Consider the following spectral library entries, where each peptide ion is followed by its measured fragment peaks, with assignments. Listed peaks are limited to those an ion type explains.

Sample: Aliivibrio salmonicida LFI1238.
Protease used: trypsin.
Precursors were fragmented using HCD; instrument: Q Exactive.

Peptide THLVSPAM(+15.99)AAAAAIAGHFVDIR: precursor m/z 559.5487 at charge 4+
169.097/66 internal-PA
175.119/250 y1
187.108/56 internal-VS
195.088/81 internal-GH
201.123/99 internal-DI-CO
214.119/200 internal-AAA
219.080/74 internal-AM(+15.99)
229.119/79 internal-DI
239.114/237 b2
285.156/107 internal-AAAA
288.203/999 y2
316.132/66 internal-PAM(+15.99)
318.179/63 b6++
352.198/192 b3
353.699/76 b7++
427.215/214 b8++
451.266/151 b4
457.746/54 y8++
462.735/83 b9++
514.289/70 y9++
520.288/185 b5-H2O
538.299/250 b5
549.806/66 y10++
585.326/48 y11++
620.846/56 y12++
649.368/87 y5
706.388/341 b7
786.424/65 y6
843.447/189 y7
853.423/47 b8
914.485/306 y8
1027.568/87 y9
1098.607/70 y10
Estimated probability: 99%

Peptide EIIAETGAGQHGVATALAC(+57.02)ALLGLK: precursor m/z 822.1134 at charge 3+
173.092/35 internal-AT
185.128/127 internal-IA
199.180/40 internal-II-CO
201.087/116 internal-AE
215.139/999 a2
225.123/119 b2-H2O
227.175/33 internal-II
232.075/38 internal-AC(+57.02)
243.134/561 b2
260.197/55 y2
302.134/43 internal-AET
303.112/39 internal-AC(+57.02)A
314.171/96 internal-IAE
317.218/247 y3
338.207/287 b3-H2O
345.159/58 internal-LAC(+57.02)
356.218/126 b3
409.244/90 b4-H2O
415.219/31 internal-IAET
416.197/31 internal-ALAC(+57.02)
427.255/49 b4
430.302/179 y4
543.386/74 y5
614.423/69 y6
747.925/69 y15++
774.454/140 y7
845.491/195 y8
904.496/107 y19++
946.016/30 y20-H2O++
955.019/148 y20++
958.573/122 y9
1010.539/54 y21-H2O++
1019.542/84 y21++
1020.043/117 y21++ M+1
1029.613/85 y10
1046.054/38 y22-H2O++
1055.059/212 y22++
1111.601/112 y23++
1130.659/105 y11
1201.698/171 y12
1300.766/46 y13
1357.787/171 y14
1494.845/71 y15
Estimated probability: 99%